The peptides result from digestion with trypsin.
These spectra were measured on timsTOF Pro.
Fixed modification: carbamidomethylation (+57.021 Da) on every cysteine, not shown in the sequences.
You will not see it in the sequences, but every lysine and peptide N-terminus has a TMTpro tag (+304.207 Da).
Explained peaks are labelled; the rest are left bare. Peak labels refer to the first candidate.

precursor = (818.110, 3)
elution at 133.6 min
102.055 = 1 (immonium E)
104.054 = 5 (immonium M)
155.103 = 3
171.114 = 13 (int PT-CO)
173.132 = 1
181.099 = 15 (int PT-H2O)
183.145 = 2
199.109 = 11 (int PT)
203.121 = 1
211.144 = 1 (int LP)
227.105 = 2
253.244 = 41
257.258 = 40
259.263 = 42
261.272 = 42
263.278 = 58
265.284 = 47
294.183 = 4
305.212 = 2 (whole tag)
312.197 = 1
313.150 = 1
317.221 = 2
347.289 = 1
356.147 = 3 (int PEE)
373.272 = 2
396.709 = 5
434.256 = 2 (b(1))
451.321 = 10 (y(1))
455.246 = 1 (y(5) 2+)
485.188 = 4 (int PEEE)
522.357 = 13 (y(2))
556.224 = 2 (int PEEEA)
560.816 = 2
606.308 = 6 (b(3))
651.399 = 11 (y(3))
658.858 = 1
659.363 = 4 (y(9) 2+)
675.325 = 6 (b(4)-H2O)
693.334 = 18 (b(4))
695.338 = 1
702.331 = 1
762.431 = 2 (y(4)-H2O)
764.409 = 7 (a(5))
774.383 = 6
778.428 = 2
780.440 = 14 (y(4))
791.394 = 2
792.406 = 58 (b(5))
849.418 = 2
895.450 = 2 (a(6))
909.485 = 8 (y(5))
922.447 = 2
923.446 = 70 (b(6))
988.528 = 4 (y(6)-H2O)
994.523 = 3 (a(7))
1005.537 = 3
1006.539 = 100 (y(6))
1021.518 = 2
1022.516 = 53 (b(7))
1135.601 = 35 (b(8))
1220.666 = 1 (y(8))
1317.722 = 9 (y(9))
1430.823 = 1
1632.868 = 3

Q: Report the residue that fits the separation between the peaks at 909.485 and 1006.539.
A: The interval measures 97.054 and matches proline (P), residue mass 97.053.

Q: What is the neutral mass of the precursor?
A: (m/z − 1.00728) × 3 = 2451.308 Da.

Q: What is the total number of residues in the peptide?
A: Length: 17 residues.

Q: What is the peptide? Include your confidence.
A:
1. EGDSVMVLPTIPEEEAK, probability 99%

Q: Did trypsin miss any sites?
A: Zero.

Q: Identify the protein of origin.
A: Peroxiredoxin-6 (H671_5g14835, A0A061HYZ1), residues 190 to 206 (not unique: other genes encoding it, 1).

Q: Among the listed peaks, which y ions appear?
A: y1, y2, y3, y4, y5, y6, y8 and y9.

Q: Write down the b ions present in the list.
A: b1, b3, b4, b5, b6, b7 and b8.